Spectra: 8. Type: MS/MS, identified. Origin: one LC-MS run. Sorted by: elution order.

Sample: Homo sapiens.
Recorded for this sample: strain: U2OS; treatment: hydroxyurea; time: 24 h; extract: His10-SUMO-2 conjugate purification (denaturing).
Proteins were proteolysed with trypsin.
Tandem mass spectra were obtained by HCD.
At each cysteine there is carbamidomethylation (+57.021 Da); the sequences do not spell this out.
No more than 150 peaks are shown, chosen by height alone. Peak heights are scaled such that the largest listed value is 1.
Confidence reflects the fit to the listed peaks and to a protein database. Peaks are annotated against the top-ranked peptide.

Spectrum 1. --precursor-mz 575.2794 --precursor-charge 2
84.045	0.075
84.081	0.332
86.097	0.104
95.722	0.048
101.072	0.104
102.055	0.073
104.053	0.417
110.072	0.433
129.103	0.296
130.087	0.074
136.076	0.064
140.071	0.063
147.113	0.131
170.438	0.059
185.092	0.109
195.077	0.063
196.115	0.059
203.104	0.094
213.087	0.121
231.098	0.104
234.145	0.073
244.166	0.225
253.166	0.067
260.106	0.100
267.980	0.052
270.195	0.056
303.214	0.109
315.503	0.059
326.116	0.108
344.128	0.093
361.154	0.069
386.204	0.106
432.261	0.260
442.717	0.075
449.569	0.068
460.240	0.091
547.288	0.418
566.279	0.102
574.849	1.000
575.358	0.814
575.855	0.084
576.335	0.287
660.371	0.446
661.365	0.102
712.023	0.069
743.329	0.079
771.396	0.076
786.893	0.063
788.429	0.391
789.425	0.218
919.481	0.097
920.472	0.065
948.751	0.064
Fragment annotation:
660.371 y5
547.288 y4
104.053 Imm-M
788.429 y6
84.081 Imm-K-NH3
129.103 y1-H2O
432.261 y3
789.425 y6 isotope
147.113 y1
213.087 b2-H2O
303.214 y2
386.204 y6-NH3^2
231.098 b2
86.097 Imm-L/I
101.072 Imm-Q
566.279 p-H2O^2
260.106 int(MQ)
919.481 y7
203.104 a2
344.128 b3-H2O
460.240 y7^2
771.396 y6-NH3
84.045 Imm-E-H2O
130.087 y1-NH3
102.055 a1
361.154 int(TMQ)
Best candidate: ETMQIDERK
Probability correct: 90%

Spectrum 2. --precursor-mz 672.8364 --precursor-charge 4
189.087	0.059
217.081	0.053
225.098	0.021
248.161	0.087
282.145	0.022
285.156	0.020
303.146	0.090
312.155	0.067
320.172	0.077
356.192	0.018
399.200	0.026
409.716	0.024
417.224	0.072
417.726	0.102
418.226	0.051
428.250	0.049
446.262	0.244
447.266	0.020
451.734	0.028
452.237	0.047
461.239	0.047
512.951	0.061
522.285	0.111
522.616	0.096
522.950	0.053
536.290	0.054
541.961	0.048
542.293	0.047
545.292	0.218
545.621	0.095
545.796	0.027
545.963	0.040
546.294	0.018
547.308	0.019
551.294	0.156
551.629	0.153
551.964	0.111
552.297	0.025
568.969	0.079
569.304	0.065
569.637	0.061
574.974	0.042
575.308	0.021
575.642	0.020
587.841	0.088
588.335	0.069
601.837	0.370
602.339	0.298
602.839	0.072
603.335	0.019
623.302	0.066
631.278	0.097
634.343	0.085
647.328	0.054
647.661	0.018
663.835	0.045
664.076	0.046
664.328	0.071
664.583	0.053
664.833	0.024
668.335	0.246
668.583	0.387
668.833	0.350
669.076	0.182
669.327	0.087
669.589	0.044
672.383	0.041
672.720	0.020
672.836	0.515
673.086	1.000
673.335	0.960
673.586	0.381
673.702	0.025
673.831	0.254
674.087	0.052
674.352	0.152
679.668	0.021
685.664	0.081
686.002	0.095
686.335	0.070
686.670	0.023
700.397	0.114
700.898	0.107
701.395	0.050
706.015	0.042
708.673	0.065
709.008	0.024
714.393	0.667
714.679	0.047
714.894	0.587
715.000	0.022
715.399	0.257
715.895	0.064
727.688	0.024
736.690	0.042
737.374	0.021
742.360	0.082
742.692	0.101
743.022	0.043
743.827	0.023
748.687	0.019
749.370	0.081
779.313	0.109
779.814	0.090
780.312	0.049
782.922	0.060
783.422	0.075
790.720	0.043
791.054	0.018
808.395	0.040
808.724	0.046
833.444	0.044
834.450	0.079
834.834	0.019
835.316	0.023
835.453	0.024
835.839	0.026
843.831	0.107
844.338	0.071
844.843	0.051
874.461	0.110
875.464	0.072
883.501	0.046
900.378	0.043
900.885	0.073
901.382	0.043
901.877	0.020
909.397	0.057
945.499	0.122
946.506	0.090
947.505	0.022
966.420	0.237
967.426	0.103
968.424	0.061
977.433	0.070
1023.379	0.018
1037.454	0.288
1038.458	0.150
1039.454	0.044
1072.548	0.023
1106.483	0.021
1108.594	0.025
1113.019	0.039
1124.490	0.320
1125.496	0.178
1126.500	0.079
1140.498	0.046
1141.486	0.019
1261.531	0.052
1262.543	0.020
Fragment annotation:
673.086 p^4 isotope
673.335 p^4 2nd isotope
714.393 b13^2
714.894 b13^2 isotope
672.836 p^4
668.583 p-NH3^4
673.586 p^4 3rd isotope
601.837 b11^2
668.833 p-NH3^4 isotope
1124.490 y11
602.339 b11^2 isotope
1037.454 y10
715.399 b13^2 2nd isotope
668.335 p-H2O^4
446.262 y4
966.420 y9
545.292 b10^2
1125.496 y11 isotope
551.294 b15^3
551.629 b15^3 isotope
1038.458 y10 isotope
522.285 b14^3
551.964 b15^3 2nd isotope
967.426 y9 isotope
631.278 y12^2
522.616 b14^3 isotope
686.002 b19^3 isotope
303.146 b2-NH3
248.161 y2
634.343 y6
749.370 y7
685.664 b19^3
1126.500 y11 2nd isotope
320.172 b2
783.422 b14^2 isotope
602.839 b11^2 2nd isotope
417.224 b3
686.335 b19^3 2nd isotope
715.895 b13^2 3rd isotope
968.424 y9 2nd isotope
782.922 b14^2
189.087 int(ST)
909.397 y8
647.328 b18^3
536.290 b10-H2O^2
522.950 b14^3 2nd isotope
1261.531 y12
428.250 y4-H2O
714.679 b20^3
1039.454 y10 2nd isotope
574.974 b16^3
1113.019 b21-H2O^2
545.796 b10^2 isotope
552.297 b15^3 3rd isotope
409.716 b7^2
743.827 y14^2
1072.548 b10-NH3
686.670 b19^3 3rd isotope
1106.483 y11-H2O
575.308 b16^3 isotope
225.098 int(HS)
575.642 b16^3 2nd isotope
1262.543 y12 isotope
447.266 y4 isotope
603.335 b11^2 3rd isotope
547.308 y5
647.661 b18^3 isotope
546.294 b10^2 2nd isotope
Best candidate: YRPASSRSALIPQHSAGCDSTPTTK
Probability correct: 99%

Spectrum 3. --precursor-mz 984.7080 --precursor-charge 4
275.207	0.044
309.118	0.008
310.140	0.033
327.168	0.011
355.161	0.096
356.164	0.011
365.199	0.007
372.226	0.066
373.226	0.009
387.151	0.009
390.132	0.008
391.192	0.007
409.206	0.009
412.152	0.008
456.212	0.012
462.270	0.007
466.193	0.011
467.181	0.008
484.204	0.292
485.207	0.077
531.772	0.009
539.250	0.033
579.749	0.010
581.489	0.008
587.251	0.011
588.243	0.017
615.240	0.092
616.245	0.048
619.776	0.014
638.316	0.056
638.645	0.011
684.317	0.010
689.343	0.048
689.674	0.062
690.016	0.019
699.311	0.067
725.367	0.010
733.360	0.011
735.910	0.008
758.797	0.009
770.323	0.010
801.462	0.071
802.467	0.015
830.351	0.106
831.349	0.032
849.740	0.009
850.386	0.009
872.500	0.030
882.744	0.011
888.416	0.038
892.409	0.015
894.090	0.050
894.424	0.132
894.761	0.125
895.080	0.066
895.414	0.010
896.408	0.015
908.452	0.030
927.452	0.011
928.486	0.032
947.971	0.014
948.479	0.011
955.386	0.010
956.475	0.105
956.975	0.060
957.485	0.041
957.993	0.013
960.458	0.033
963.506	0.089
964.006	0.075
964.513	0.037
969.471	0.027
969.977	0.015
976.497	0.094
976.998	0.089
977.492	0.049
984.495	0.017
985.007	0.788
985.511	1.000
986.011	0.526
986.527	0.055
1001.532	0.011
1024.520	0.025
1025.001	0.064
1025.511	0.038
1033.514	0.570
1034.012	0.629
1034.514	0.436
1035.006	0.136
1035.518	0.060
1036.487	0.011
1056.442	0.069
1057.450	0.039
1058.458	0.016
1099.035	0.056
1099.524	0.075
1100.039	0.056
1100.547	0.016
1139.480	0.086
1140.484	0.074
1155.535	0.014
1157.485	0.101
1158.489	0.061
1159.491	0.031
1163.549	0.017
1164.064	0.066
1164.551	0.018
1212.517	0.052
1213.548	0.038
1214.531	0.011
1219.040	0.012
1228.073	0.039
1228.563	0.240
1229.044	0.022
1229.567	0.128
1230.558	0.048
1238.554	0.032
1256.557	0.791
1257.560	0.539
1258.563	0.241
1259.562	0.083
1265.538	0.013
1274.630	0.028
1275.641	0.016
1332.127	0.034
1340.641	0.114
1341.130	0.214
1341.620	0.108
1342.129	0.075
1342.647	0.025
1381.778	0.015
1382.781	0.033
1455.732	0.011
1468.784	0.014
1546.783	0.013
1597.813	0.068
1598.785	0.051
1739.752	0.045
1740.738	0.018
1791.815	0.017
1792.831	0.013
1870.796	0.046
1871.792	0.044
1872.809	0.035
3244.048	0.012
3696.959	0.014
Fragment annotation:
1256.557 b11
1034.012 y20^2 isotope
1033.514 y20^2
1257.560 b11 isotope
1034.514 y20^2 2nd isotope
484.204 int(PQEE)
1258.563 b11 2nd isotope
1228.563 a11
894.424 y25^3 isotope
1229.567 a11 isotope
894.761 y25^3 2nd isotope
1340.641 y25^2
830.351 b7
956.475 y18^2
1157.485 b10
355.161 int(PQE)
615.240 int(PQEEM)
1139.480 b10-H2O
1259.562 b11 3rd isotope
485.207 int(PQEE) isotope
1140.484 b10-H2O isotope
801.462 y7
1056.442 b9
699.311 b6
372.226 y3-H2O
1025.001 y20-NH3^2
689.674 y20^3 isotope
1158.489 b10 isotope
956.975 y18^2 isotope
638.316 int(PPLNSE)
1099.035 y21^2
894.090 y25^3
689.343 y20^3
616.245 int(PQEEM) isotope
1870.796 b16
1739.752 b15
275.207 y2
1871.792 b16 isotope
957.485 y18^2 2nd isotope
1057.450 b9 isotope
1228.073 y23^2
1025.511 y20-NH3^2 isotope
1872.809 b16 2nd isotope
1332.127 y25-NH3^2
831.349 b7 isotope
1238.554 b11-H2O
1159.491 b10 2nd isotope
872.500 y8
1274.630 y12
1024.520 y20-H2O^2
1163.549 y22^2
1058.458 b9 2nd isotope
1275.641 y12 isotope
802.467 y7 isotope
619.776 b11-H2O^2
947.971 y18-NH3^2
957.993 y18^2 3rd isotope
1214.531 b22-H2O^2
1001.532 y9
948.479 y18-NH3^2 isotope
327.168 int(APTG)
356.164 int(PQE) isotope
387.151 int(QEE)
373.226 y3-H2O isotope
390.132 int(EEM)
309.118 b3-H2O
462.270 int(PGPPL)
Best candidate: [Gln->pyro-Glu]-QSQESRMPETVPQEEMPGPPLNSESGEEAPTGRDKK
Probability correct: 90%

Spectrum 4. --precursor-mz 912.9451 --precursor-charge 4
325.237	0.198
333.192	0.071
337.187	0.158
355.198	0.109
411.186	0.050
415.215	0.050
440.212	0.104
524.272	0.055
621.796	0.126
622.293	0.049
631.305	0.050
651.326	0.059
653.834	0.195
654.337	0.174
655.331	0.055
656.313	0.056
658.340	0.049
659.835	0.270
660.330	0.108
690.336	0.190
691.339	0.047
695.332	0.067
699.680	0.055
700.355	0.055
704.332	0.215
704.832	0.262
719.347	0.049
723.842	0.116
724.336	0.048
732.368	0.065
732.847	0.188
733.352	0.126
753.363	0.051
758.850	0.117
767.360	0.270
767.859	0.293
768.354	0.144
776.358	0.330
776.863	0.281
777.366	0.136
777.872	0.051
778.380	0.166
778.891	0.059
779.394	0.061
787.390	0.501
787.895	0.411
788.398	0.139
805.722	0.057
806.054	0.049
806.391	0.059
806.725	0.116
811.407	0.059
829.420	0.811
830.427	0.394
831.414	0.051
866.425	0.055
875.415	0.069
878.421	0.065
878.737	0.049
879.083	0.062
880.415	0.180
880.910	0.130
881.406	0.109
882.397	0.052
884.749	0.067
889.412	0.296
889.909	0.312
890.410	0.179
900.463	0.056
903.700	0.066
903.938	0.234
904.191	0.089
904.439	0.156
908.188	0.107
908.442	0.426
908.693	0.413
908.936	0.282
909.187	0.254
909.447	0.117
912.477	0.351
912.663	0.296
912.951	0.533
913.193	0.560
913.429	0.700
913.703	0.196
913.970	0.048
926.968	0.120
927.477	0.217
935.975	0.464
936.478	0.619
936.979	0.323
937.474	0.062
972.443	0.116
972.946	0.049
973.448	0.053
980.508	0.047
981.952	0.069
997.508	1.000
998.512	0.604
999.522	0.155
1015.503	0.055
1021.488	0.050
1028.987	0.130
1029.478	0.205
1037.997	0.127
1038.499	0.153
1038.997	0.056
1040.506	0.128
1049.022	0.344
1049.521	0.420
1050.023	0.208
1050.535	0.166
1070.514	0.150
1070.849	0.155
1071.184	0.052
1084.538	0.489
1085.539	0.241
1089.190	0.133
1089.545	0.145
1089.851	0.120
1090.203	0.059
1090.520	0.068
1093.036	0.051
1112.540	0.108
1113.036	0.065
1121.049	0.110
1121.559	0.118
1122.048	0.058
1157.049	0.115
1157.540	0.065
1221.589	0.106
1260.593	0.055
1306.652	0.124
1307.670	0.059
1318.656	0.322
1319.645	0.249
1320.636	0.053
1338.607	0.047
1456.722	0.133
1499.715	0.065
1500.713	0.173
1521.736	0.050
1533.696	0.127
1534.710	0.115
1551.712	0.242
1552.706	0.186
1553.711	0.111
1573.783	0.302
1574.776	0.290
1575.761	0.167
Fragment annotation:
997.508 y10
829.420 y8
936.478 y19^2 isotope
998.512 y10 isotope
787.390 y16^2
1084.538 y11
935.975 y19^2
908.442 p-NH3^4
1049.521 y21^2 isotope
908.693 p-NH3^4 isotope
787.895 y16^2 isotope
830.427 y8 isotope
1049.022 y21^2
776.358 b15^2
936.979 y19^2 2nd isotope
1318.656 y13
889.909 b17^2 isotope
1573.783 y16
889.412 b17^2
767.859 b15-NH3^2
1574.776 y16 isotope
908.936 p-NH3^4 2nd isotope
776.863 b15^2 isotope
659.835 y13^2
767.360 b15-H2O^2
704.832 b13^2 isotope
909.187 p-NH3^4 3rd isotope
1551.712 b15
1085.539 y11 isotope
927.477 y19-NH3^2
704.332 b13^2
1050.023 y21^2 2nd isotope
1029.478 b20-NH3^2
732.847 b14^2
1552.706 b15 isotope
880.415 b17-H2O^2
890.410 b17^2 2nd isotope
778.380 y16-H2O^2
999.522 y10 2nd isotope
1038.499 b20^2 isotope
1089.545 b10
788.398 y16^2 2nd isotope
777.366 b15^2 2nd isotope
1089.190 y32^3
880.910 b17-H2O^2 isotope
1028.987 b20-H2O^2
1040.506 y21-NH3^2
1037.997 b20^2
1533.696 b15-H2O
621.796 b12-H2O^2
733.352 b14^2 isotope
926.968 y19-H2O^2
1121.559 y23^2 isotope
972.443 b19-H2O^2
723.842 b14-H2O^2
1534.710 b15-H2O isotope
1157.049 b23-NH3^2
1553.711 b15 2nd isotope
1121.049 y23^2
881.406 b17-H2O^2 2nd isotope
355.198 int(SLPG)
660.330 y13^2 isotope
1112.540 y23-NH3^2
908.188 p-H2O^4
1221.589 y12
440.212 b5
333.192 y2
695.332 b13-H2O^2
1113.036 y23-NH3^2 isotope
732.368 y7
937.474 y19^2 3rd isotope
779.394 y16-NH3^2 isotope
778.891 y16-NH3^2
651.326 y13-NH3^2
811.407 y8-H2O
1038.997 b20^2 2nd isotope
656.313 b7-H2O
900.463 y9
524.272 int(PEPSL)
699.680 y21^3
1260.593 b12
973.448 b19-H2O^2 2nd isotope
777.872 b15^2 3rd isotope
415.215 y8^2
411.186 int(SPEP)
972.946 b19-H2O^2 isotope
622.293 b12-H2O^2 isotope
Best candidate: EGPVGPHRMQNGFGSPEPSLPGTPHSPAPPSGGTWK as its M+1 isotope
Probability correct: 90%

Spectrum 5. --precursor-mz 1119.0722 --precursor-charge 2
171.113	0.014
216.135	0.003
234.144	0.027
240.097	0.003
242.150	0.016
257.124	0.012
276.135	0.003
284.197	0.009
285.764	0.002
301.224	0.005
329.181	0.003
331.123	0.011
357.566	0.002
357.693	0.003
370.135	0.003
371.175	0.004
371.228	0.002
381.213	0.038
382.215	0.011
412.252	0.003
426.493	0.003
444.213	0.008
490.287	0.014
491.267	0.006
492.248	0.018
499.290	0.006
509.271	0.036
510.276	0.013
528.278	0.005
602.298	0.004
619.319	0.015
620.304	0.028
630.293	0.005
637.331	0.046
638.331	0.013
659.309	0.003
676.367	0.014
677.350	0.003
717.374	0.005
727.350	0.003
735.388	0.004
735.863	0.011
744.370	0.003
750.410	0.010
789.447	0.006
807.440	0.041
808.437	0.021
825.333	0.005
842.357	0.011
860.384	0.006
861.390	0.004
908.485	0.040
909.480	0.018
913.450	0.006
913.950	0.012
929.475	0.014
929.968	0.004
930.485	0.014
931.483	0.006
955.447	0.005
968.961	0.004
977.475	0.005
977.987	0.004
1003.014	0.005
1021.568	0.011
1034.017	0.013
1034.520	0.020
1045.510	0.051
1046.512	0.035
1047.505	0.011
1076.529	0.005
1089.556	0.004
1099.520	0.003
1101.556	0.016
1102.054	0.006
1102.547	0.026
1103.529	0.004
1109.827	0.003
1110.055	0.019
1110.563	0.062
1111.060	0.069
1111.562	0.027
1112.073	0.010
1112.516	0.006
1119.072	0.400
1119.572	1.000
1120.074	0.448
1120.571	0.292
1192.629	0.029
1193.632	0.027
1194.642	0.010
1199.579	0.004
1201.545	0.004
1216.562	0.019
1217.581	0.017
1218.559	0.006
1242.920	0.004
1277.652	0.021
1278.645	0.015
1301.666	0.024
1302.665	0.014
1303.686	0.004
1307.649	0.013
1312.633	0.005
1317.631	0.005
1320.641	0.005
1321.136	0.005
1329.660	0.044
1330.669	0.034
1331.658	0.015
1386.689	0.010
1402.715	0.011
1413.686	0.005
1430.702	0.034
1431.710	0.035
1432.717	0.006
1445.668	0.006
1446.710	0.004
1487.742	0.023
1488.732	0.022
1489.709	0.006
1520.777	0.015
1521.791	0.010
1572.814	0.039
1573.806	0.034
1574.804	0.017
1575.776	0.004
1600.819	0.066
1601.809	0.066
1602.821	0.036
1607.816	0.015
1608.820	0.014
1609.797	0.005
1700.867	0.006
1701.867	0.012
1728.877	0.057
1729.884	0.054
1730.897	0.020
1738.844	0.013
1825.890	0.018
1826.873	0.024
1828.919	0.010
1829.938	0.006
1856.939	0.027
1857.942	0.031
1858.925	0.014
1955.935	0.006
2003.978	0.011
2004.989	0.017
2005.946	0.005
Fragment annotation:
1119.572 p^2 isotope
1120.074 p^2 2nd isotope
1119.072 p^2
1120.571 p^2 3rd isotope
1111.060 p-NH3^2 isotope
1600.819 b16
1601.809 b16 isotope
1110.563 p-NH3^2
1728.877 b17
1729.884 b17 isotope
1045.510 b10
637.331 y5
1329.660 b13
807.440 y7
908.485 y8
1572.814 a16
381.213 y3
509.271 y4
1602.821 b16 2nd isotope
1046.512 b10 isotope
1431.710 b14 isotope
1330.669 b13 isotope
1430.702 b14
1573.806 a16 isotope
1857.942 b18 isotope
1192.629 y11
620.304 y5-NH3
234.144 y2
1111.562 p-NH3^2 2nd isotope
1193.632 y11 isotope
1856.939 b18
1102.547 b11
1301.666 a13
1487.742 b15
808.437 y7 isotope
1730.897 b17 2nd isotope
1034.520 y19^2 isotope
1216.562 b12
1110.055 p-H2O^2
909.480 y8 isotope
492.248 y4-NH3
1825.890 y17
2004.989 b19 isotope
1574.804 a16 2nd isotope
242.150 int(LQ)
1520.777 y14
619.319 y5-H2O
1607.816 y15
930.485 b9
1608.820 y15 isotope
1302.665 a13 isotope
171.113 b2
510.276 y4 isotope
1034.017 y19^2
1307.649 y12
1738.844 y16
638.331 y5 isotope
257.124 int(QQ)
913.950 y17^2 isotope
735.863 b15-NH3^2
1402.715 a14
2003.978 b19
382.215 y3 isotope
1021.568 y9
1194.642 y11 2nd isotope
1521.791 y14 isotope
750.410 y6
284.197 b3
931.483 b9 isotope
499.290 b5
1432.717 b14 2nd isotope
913.450 y17^2
491.267 y4-H2O
1700.867 a17
977.475 y18^2
1312.633 b13-NH3
717.374 b7
1413.686 b14-NH3
968.961 y18-NH3^2
1446.710 y13-NH3
744.370 b15^2
216.135 y2-H2O
329.181 int(LQS)
412.252 b4
276.135 int(QF)
Best candidate: AVLQSMSGRDGNITGIQQFSK
Probability correct: 99%

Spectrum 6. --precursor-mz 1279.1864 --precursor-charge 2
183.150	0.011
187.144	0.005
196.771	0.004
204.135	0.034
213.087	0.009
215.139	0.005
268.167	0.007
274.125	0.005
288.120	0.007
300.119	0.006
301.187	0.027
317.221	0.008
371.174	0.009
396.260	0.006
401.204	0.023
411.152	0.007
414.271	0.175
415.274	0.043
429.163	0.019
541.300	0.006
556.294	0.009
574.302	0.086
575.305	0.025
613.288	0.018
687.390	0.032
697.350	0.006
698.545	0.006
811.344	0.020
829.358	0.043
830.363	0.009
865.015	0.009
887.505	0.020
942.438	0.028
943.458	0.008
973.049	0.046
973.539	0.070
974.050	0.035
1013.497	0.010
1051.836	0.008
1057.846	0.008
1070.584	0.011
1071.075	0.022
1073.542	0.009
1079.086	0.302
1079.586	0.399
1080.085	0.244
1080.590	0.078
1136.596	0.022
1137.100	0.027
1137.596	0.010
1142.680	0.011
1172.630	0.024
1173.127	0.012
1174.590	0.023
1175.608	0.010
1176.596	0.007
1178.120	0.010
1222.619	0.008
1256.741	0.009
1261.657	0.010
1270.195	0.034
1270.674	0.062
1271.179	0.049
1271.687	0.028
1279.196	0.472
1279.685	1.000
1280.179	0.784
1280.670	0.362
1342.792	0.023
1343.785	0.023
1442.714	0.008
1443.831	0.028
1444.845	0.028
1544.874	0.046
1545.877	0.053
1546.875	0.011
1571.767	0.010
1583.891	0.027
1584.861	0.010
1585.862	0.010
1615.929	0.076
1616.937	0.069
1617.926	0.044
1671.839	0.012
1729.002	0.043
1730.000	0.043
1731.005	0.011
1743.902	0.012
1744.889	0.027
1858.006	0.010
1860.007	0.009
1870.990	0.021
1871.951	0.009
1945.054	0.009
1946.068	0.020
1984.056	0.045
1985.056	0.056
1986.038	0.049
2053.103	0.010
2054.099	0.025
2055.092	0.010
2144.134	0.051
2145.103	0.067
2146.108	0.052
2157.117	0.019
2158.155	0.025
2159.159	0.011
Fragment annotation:
1079.586 y20^2 isotope
1079.086 y20^2
1080.085 y20^2 2nd isotope
414.271 y4
574.302 y5
1080.590 y20^2 3rd isotope
1615.929 y15
1616.937 y15 isotope
1270.674 p-NH3^2
1985.056 b19 isotope
1545.877 y14 isotope
2144.134 b20
1271.179 p-NH3^2 isotope
973.049 y18^2
1544.874 y14
1984.056 b19
1729.002 y16
415.274 y4 isotope
1730.000 y16 isotope
829.358 b8
1270.195 p-H2O^2
204.135 y2
687.390 y6
1444.845 y13 isotope
1443.831 y13
942.438 b9
1271.687 p-NH3^2 2nd isotope
1137.100 y21^2 isotope
575.305 y5 isotope
1343.785 y12 isotope
401.204 b4
1342.792 y12
1136.596 y21^2
1870.990 b18
887.505 y8
1946.068 y18 isotope
811.344 b8-H2O
429.163 int(PDSE)
2157.117 y20
613.288 b6
1546.875 y14 2nd isotope
1142.680 y10
1070.584 y20-NH3^2
1731.005 y16 2nd isotope
1137.596 y21^2 2nd isotope
1571.767 b15
1013.497 b10
865.015 y16^2
371.174 int(LCP)
1945.054 y18
830.363 b8 isotope
213.087 int(DP)
317.221 y3
1222.619 y23^2
268.167 b3-H2O
288.120 int(TAD)
396.260 y4-H2O
300.119 int(PDS)
215.139 b2
187.144 a2
Best candidate: LTADPDSEIATTSLRVSLLCPLGK
Probability correct: 99%

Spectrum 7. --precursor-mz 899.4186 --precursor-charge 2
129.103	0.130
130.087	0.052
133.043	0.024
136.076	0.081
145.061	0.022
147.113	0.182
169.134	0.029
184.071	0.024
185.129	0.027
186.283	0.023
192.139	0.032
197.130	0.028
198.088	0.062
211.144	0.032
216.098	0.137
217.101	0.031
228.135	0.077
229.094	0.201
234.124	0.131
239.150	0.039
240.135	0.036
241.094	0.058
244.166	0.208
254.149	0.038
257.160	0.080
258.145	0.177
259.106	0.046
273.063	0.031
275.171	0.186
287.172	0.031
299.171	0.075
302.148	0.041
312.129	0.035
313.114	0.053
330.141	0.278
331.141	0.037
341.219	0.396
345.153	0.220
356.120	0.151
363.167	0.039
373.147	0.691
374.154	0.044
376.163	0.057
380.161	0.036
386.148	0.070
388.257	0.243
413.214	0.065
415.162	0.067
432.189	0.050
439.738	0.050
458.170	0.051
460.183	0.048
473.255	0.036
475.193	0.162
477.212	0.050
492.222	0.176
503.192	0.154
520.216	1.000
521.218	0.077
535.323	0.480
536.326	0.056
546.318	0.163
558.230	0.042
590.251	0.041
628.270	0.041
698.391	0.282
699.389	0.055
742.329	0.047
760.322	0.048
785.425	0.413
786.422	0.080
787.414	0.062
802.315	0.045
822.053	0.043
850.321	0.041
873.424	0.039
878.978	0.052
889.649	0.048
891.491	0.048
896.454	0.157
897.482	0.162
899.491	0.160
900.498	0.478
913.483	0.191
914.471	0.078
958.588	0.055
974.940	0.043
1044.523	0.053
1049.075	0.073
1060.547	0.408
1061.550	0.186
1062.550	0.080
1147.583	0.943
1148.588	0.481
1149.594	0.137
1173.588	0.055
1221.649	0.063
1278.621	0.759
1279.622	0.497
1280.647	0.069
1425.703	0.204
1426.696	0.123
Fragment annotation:
520.216 b4
1147.583 y9
1278.621 y10
373.147 b3
1279.622 y10 isotope
1148.588 y9 isotope
535.323 y4
785.425 y6
1060.547 y8
698.391 y5
388.257 y3
345.153 a3
1425.703 y11
229.094 int(NN)
913.483 y7
1061.550 y8 isotope
275.171 y2
147.113 y1
258.145 y2-NH3
492.222 a4
896.454 y7-NH3
503.192 b4-NH3
356.120 b3-NH3
1149.594 y9 2nd isotope
216.098 int(QS)
129.103 y1-H2O
1426.696 y11 isotope
136.076 Imm-Y
786.422 y6 isotope
257.160 y2-H2O
1062.550 y8 2nd isotope
521.218 b4 isotope
198.088 int(QS-H2O)
241.094 b2-H2O
376.163 int(NNF)
536.326 y4 isotope
699.389 y5 isotope
130.087 y1-NH3
259.106 b2
374.154 b3 isotope
363.167 int(SFQ)
217.101 int(QS) isotope
145.061 b1
Best candidate: [Carbamyl]-TNNFMSFQSYFLQK
Probability correct: 99%

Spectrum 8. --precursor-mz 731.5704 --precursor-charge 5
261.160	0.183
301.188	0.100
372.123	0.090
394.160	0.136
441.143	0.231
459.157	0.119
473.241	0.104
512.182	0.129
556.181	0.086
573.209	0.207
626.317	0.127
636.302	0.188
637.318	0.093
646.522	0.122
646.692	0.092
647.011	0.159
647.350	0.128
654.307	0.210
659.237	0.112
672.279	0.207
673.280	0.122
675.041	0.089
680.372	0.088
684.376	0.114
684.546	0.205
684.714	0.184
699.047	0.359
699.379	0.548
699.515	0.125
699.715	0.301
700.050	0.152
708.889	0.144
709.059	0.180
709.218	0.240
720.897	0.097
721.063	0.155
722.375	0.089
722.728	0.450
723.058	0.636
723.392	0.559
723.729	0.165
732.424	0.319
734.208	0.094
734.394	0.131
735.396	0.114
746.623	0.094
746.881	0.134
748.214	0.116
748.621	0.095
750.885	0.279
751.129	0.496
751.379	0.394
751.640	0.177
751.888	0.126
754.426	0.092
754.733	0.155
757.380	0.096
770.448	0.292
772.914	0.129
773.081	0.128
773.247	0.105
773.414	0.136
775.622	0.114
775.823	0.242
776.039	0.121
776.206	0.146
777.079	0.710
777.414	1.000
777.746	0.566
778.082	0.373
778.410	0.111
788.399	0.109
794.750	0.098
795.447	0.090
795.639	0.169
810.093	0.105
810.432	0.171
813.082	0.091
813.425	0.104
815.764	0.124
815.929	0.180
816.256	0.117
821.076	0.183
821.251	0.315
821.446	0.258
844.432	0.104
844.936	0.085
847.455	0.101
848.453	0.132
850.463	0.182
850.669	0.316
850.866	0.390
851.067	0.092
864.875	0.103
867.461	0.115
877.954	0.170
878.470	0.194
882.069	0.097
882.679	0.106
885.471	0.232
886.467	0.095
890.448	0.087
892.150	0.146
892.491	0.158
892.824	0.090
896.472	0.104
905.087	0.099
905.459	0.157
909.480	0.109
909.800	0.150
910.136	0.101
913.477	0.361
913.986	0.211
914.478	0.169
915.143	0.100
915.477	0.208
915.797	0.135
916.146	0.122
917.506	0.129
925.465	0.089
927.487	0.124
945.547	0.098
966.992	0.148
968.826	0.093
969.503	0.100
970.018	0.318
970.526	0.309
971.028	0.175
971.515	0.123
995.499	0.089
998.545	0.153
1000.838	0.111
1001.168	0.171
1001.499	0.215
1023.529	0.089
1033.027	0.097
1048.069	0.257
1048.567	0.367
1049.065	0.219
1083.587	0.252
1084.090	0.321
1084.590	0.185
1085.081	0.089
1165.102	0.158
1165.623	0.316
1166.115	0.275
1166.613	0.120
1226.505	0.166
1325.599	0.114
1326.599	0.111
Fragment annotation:
777.414 y21^3 isotope
777.079 y21^3
723.058 y20^3 isotope
777.746 y21^3 2nd isotope
723.392 y20^3 2nd isotope
699.379 y19^3 isotope
722.728 y20^3
751.379 b6
778.082 y21^3 3rd isotope
1048.567 y19^2 isotope
913.477 y16^2
699.047 y19^3
1084.090 y20^2 isotope
970.018 y17^2
970.526 y17^2 isotope
699.715 y19^3 2nd isotope
770.448 y7
1048.069 y19^2
1083.587 y20^2
885.471 y8
1049.065 y19^2 2nd isotope
1001.499 y28^3 2nd isotope
913.986 y16^2 isotope
654.307 b5
915.477 y26^3 isotope
573.209 int(PCGSGN)
636.302 b5-H2O
1084.590 y20^2 2nd isotope
261.160 b2
971.028 y17^2 2nd isotope
1001.168 y28^3 isotope
810.432 y22^3 isotope
877.954 y15^2
1226.505 b11
723.729 y20^3 3rd isotope
647.011 y17^3
1165.102 y21^2
700.050 y19^3 3rd isotope
394.160 int(TEY)
647.350 y17^3 isotope
626.317 a5
1325.599 b12
1000.838 y28^3
1326.599 b12 isotope
810.093 y22^3
473.241 b4-H2O
301.188 y3
915.143 y26^3
886.467 y8 isotope
Best candidate: LFTEYPCGSGNVYAGVLAVARQMFHDALREPGK
Probability correct: 90%